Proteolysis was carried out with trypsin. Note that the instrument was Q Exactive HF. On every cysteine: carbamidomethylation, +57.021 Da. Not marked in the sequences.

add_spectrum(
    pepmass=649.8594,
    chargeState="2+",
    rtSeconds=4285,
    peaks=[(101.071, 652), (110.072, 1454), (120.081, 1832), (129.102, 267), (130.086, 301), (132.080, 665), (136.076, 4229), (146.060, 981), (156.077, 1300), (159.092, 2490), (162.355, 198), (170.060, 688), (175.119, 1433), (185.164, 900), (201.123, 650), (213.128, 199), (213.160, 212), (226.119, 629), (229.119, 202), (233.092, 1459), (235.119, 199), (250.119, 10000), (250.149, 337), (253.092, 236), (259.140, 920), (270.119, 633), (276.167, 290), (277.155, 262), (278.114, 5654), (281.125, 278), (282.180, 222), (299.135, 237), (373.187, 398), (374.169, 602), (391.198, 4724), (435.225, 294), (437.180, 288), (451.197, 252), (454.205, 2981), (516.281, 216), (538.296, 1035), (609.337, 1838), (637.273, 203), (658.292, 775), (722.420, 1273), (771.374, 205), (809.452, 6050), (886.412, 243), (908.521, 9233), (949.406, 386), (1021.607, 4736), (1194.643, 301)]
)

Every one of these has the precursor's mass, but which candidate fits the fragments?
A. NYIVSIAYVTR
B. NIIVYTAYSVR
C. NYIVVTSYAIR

The answer is A.

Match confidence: near certain
Peaks accounted for:
| m/z | ion |
|---|---|
| 250.119 | a2 |
| 908.521 | y8 |
| 809.452 | y7 |
| 278.114 | b2 |
| 1021.607 | y9 |
| 391.198 | b3 |
| 136.076 | imm Y |
| 609.337 | y5 |
| 175.119 | y1 |
| 722.420 | y6 |
| 538.296 | y4 |
| 259.140 | y2-17 |
| 185.164 | int. IV-28 |
| 201.123 | int. SI |
| 374.169 | b3-17 |
| 373.187 | b3-18 |
| 435.225 | int. SIAY |
| 276.167 | y2 |
| 277.155 | int. YI |
| 213.160 | int. IV |
Further peaks fit a co-eluting peptide: WPDHTPSQIDLGFPSNH/3 at m/z 649.97, with y1 156.077, y2 270.119, y4 454.205, b5 637.273, y6 658.292, y7 771.374, y8 886.412